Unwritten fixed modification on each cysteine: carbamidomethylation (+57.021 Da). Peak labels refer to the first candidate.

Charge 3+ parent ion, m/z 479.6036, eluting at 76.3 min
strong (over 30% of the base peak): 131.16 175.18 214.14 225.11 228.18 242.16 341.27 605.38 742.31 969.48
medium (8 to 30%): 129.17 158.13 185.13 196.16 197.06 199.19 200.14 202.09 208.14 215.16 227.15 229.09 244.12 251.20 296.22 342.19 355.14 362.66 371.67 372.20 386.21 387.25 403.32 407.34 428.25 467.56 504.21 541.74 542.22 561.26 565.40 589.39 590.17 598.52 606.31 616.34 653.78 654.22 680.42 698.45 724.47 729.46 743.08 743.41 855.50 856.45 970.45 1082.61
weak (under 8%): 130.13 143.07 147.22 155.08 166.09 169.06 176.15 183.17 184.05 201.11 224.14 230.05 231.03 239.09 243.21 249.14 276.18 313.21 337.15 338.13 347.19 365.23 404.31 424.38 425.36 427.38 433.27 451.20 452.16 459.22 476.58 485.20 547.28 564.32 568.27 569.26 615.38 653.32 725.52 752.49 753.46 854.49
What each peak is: 158.13: y1-NH3, 175.18: y1, 202.09: y3^2, 214.14: a2, 224.14: b2-H2O, 225.11: b2-NH3, 242.16: b2, 371.67: y6^2, 386.21: y3-NH3, 403.32: y3, 404.31: y3 13C, 428.25: y7^2, 467.56: b8^2, 485.20: y8^2, 504.21: y4, 541.74: y9^2, 565.40: b5-NH3, 598.52: y10^2, 605.38: y5, 606.31: y5 13C, 742.31: y6, 855.50: y7, 856.45: y7 13C, 969.48: y8, 970.45: y8 13C, 1082.61: y9
Proposed peptide: LQILNIHTTPMR
Confidence in the match: 99%
PTMs: none
Formula: C63H109N19O17S
Bonds covered: 9 of 11
Protein match: Vesicle-fusing ATPase (AB1Y20_018305, A0AB34JP80)
Location: 394-405
Measured neutral mass: 1435.789 Da
Residues whose order the peaks leave open: L1-Q2, P10-M11

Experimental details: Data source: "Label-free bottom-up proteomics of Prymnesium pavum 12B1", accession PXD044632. The analysed material came from Prymnesium parvum. The sample: strain: 12B1; material: lyophilized cell pellet; extract: tryptic peptides (urea/SDS lysate). The proteins were cleaved with trypsin. The instrument was Orbitrap Fusion, and the fragmentation method was HCD. Low-resolution MS/MS; allow 0.5 m/z on fragment masses.